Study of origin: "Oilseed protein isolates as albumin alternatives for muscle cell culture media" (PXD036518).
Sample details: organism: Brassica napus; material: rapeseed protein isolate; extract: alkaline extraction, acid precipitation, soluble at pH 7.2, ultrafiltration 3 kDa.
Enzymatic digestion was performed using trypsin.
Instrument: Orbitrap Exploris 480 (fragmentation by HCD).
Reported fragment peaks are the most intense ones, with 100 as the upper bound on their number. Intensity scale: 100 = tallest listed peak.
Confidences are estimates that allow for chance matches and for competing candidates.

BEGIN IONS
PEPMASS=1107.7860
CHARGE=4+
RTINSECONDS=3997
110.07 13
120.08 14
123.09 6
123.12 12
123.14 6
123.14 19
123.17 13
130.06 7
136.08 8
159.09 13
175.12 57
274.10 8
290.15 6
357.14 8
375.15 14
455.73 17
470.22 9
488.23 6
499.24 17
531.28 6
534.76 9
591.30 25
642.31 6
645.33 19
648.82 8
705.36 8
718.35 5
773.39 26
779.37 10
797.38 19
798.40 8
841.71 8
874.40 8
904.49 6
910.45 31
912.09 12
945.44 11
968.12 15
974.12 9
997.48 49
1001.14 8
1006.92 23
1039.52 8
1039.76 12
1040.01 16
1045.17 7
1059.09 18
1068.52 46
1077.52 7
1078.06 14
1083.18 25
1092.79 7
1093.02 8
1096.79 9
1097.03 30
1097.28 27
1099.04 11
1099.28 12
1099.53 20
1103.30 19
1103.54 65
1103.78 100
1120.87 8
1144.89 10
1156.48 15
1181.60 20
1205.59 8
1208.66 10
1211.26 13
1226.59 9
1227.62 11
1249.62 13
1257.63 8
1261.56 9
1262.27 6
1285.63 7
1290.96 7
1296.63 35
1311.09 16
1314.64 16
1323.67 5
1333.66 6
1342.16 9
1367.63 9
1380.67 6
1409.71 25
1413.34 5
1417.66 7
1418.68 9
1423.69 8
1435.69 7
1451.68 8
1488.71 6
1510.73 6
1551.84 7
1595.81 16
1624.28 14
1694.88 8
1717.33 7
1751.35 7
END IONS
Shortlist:
1. TGDTIATHPGVAQWFYNDGNQPLVIVSVLDLASHQNQLDR plus a calcium ion in place of two protons (+37.947 Da), site not determined, probability 90%
Annotated peaks:
y1 175.12
y2 290.15
y4 531.28
y5 645.33
y6 773.39
y7 910.45
y7++ 455.73
y8 997.48
y8++ 499.24
y9 1068.52
y9++ 534.76
y10 1181.60
y10++ 591.30
y11 1296.63
y11++ 648.82
y12 1409.71
y12++ 705.36
y14 1595.81
y15 1694.88
y16++ 904.49
y19++ 1059.09
y22++ 1208.66
y24++ 1342.16
y25++ 1423.69
y32+++ 1211.26
y37++++ 1039.52
b3 274.10
b4 375.15
b5 488.23
b8 797.38
b13 1249.62
b14 1435.69
b14++ 718.35
b18++ 1006.92
b21++ 1156.48
b23++ 1261.56
b24++ 1311.09
b25++ 1367.63
b30++ 1624.28
b39+++ 1418.68
y26-NH3++ 1488.71
b4-H2O 357.14
b5-H2O 470.22
b7-H2O 642.31
b8-H2O 779.37
b27-H2O++ 1451.68
b33-NH3++ 1751.35
parent-NH3++++ 1103.54
imm. H 110.07
imm. F 120.08
imm. Y 136.08
imm. W 159.09
y37++++ isotope 1039.76
y37++++ 2nd isotope 1040.01
parent-NH3++++ isotope 1103.78